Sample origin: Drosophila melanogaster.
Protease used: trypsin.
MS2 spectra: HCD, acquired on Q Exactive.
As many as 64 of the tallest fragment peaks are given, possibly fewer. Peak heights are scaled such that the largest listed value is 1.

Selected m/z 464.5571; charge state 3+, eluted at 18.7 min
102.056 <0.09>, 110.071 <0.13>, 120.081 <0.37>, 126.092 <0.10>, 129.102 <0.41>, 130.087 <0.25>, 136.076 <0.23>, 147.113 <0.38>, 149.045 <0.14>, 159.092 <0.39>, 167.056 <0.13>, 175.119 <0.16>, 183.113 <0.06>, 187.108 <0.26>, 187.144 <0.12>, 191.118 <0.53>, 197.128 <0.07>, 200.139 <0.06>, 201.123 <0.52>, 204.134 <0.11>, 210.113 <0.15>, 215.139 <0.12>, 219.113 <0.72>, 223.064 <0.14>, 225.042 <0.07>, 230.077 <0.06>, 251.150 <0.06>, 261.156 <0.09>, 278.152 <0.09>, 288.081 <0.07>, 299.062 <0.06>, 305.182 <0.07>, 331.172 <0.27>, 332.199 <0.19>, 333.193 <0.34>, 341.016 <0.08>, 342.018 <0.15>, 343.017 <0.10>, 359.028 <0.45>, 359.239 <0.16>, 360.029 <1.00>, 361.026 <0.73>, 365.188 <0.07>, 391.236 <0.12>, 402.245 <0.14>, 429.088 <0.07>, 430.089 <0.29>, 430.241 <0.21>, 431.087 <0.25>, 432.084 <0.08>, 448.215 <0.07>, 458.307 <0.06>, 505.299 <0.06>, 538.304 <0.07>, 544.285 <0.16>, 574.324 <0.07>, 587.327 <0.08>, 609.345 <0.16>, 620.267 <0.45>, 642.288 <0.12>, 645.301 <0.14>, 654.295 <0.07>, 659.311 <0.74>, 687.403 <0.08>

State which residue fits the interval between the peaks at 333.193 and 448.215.
Between the peaks lies a gap of 115.022, matching aspartate (D), for which the residue mass is 115.027.

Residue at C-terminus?
Lysine, symbol K.

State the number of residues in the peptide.
It has 12 residues.

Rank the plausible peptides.
RSSVNDIGDDWK (confidence 99%)

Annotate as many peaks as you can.
y1-H2O at 129.10; y1-NH3 at 130.09; y1 at 147.11; immonium W at 159.09; int(GDD) at 288.08; b3 at 331.17; y2 at 333.19; a4 at 402.25; b4 at 430.24; y3 at 448.22; b5 at 544.29; y5 at 620.27; b6-NH3 at 642.29; b6 at 659.31

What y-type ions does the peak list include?
y1, y2, y3 and y5.

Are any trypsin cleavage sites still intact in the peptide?
After R1; 1 in total.

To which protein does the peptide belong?
Avidin (AVD, P02701, Gallus gallus), residues 124 to 135.

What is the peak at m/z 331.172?
Assignment for m/z 331.172: b3, i.e. the first 3 residues (RSS), charge 1+.